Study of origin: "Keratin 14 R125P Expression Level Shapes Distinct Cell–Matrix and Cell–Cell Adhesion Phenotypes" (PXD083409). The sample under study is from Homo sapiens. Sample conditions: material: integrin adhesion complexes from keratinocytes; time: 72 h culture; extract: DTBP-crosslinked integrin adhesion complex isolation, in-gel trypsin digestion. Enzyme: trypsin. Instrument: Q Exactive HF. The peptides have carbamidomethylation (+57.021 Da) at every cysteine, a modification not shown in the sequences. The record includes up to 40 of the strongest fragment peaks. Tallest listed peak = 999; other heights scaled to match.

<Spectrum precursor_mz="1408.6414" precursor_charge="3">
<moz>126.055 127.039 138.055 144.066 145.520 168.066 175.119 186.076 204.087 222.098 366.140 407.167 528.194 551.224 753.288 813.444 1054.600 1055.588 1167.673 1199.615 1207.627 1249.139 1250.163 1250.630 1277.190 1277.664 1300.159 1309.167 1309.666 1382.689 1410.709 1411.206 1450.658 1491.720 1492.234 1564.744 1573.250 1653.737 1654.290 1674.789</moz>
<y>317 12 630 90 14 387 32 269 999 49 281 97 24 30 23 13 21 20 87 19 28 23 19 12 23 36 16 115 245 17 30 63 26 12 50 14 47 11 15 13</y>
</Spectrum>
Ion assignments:
HexNAc fragment oxonium 138.06
HexNAc fragment oxonium 144.07
HexNAc-2H2O oxonium 168.07
y1 175.12
HexNAc-H2O oxonium 186.08
HexNAc oxonium 204.09
HexHexNAc oxonium 366.14
Hex2HexNAc oxonium 528.19
y4 551.22
y6 753.29
b7 813.44
b9 1054.60
b10 1167.67
Y0(2+) 1207.63
Y1(2+) 1309.17
Y1(2+) isotope 1309.67
Y2(2+) 1410.71
Y2(2+) isotope 1411.21
Y3(2+) 1491.72
Matches:
- KIESINQQLLPLGNISDNM[Oxidation]DR carrying about 1810 Da of N-glycan of unsettled composition 90%
Precursor neutral mass: 4222.902 Da